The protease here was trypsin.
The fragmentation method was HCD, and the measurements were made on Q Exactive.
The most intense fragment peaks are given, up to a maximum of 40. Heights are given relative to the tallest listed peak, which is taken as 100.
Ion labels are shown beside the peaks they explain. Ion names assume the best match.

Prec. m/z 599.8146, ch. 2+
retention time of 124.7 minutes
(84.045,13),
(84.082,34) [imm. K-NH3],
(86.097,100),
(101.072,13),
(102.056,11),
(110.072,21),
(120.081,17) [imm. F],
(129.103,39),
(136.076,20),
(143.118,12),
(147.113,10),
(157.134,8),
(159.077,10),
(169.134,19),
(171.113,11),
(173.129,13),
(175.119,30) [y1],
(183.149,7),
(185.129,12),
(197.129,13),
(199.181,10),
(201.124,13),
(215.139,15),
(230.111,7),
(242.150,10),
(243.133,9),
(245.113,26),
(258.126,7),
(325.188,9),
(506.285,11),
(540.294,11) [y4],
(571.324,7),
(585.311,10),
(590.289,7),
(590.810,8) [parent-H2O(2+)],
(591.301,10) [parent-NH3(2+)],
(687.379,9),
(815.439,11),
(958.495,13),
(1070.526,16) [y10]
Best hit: KGSTAVDFAFR
How sure: fairly confident, 90%
Modified residues: none
Formula: C54H83N15O16
Theoretical neutral mass: 1197.6142 Da
Precursor error: +0.4 ppm
Backbone bonds with an ion: 3 of 10
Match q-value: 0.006
Neutral mass: 1197.615 Da